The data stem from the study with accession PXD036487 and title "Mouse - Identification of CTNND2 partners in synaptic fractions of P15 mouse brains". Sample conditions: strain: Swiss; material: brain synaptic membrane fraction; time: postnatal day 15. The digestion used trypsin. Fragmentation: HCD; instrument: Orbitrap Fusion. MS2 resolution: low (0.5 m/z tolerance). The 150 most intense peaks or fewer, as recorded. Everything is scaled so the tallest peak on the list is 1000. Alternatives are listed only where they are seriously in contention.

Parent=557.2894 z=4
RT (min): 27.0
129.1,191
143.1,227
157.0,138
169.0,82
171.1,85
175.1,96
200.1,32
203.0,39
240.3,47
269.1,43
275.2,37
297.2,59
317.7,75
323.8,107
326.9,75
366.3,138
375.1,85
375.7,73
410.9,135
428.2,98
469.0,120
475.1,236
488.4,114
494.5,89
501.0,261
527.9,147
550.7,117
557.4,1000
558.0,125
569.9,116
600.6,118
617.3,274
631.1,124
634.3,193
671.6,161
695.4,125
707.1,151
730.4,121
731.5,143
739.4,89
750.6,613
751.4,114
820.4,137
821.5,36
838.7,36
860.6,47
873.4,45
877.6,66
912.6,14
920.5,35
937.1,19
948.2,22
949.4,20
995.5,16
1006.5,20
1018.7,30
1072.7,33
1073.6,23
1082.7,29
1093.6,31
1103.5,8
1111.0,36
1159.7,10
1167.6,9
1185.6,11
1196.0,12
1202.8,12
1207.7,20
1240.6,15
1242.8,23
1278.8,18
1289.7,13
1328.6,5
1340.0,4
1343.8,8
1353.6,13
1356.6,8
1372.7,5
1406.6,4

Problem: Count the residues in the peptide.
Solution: A total of 20 residues.

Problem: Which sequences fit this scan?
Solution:
- THRGLSPAQADSQFLENAKR	near certain, 99%

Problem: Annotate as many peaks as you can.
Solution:
| m/z | ion |
|---|---|
| 617.3 | y5 |
| 475.1 | b9++ |
| 634.3 | b6-H2O |
| 157.0 | y1-H2O |
| 820.4 | b8 |
| 410.9 | b8++ |
| 631.1 | y11-H2O++ |
| 730.4 | y6 |
| 488.4 | y4 |
| 175.1 | y1 |
| 739.4 | y13++ |
| 375.1 | b7++ |
| 326.9 | b6++ |
| 877.6 | y7 |
| 860.6 | y7-NH3 |
| 821.5 | b8 isotope |
| 920.5 | a9 |
| 1207.7 | y10 |
| 1278.8 | y11 |
| 1406.6 | y12 |

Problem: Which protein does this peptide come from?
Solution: Band 4.1-like protein 2 (Epb41l2, O70318), residues 374 to 393.